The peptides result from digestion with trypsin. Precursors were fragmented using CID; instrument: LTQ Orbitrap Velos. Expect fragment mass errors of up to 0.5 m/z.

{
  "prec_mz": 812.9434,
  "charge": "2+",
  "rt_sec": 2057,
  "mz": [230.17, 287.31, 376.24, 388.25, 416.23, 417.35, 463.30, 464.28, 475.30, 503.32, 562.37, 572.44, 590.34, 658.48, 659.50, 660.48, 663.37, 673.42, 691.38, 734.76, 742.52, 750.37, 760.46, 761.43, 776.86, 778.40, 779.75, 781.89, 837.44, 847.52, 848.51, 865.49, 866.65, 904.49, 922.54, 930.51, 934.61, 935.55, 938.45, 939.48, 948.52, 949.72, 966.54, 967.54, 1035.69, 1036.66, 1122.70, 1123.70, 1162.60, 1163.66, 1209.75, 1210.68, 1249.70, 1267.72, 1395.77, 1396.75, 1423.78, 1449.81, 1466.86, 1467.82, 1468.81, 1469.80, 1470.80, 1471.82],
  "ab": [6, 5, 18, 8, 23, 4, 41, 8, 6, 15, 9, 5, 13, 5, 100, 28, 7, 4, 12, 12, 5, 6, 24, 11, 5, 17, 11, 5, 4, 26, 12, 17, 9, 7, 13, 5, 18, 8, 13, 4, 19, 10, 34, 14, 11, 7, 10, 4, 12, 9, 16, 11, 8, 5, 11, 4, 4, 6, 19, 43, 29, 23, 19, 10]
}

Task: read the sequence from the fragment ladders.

At charge 2+, a precursor m/z of 812.9434 gives a neutral mass of 1623.872 Da.

In the y series, reading runs from the C-terminus and begins at water plus a proton (19.018):
y1 376.24: +357.22 = K(+229.16)
y2 463.30: +87.06 = S
y4 659.50: +196.20 = a gap, perhaps P + V
y5 760.46: +100.96 = T
y6 847.52: +87.06 = S
y7 934.61: +87.09 = S
y8 1035.69: +101.08 = T
y9 1122.70: +87.01 = S
y10 1209.75: +87.05 = S
Difference between MH+ and the last y ion: 415.13 = a gap, perhaps W, or A + D, or E + G, or S + V, after taking off the terminal +229.16

b series, read from the N-terminus, starting from a proton (1.007):
b1 287.31: +286.30 = G with the terminal +229.16
b2 416.23: +128.92 = E
b3 503.32: +87.09 = S
b4 590.34: +87.02 = S
b5 691.38: +101.04 = T
b6 778.40: +87.02 = S
b7 865.49: +87.09 = S
b8 966.54: +101.05 = T
b10 1162.60: +196.06 = a gap, perhaps P + V
b11 1249.70: +87.10 = S
From: last b ion; to: whole peptide (MH+ - H2O); difference: 357.17 = K(+229.16)

Together the steps give [TMT6plex]-GESSTSST<gap 196.06>SK[TMT6plex], with each open stretch written as its mass.

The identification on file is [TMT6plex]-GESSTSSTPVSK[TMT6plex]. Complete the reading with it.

PV accounts for the 196.06 gap (calc. 196.121).
Calculated mass 1623.872 Da; observed 1623.872 Da.

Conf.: secure
Peak assignments:
y4	659.50
y2	463.30
b8	966.54
y4 M+1	660.48
y6	847.52
y5	760.46
b2	416.23
b8-H2O	948.52
y1	376.24
y7	934.61
b6	778.40
b7	865.49
y10	1209.75
b3	503.32
b8 M+1	967.54
a8	938.45
b4	590.34
b5	691.38
b10	1162.60
y6 M+1	848.51
y5 M+1	761.43
y8	1035.69
y10 M+1	1210.68
y9	1122.70
b7 M+1	866.65
y3 or a4	562.37
b10 M+1	1163.66
a2	388.25
y7 M+1	935.55
y2 M+1	464.28
b11	1249.70
y8 M+1	1036.66
a5	663.37
a6	750.37
a3	475.30
b4-H2O	572.44
b1	287.31
y5-H2O	742.52
a7	837.44
b5-H2O	673.42
b2 M+1	417.35
y9 M+1	1123.70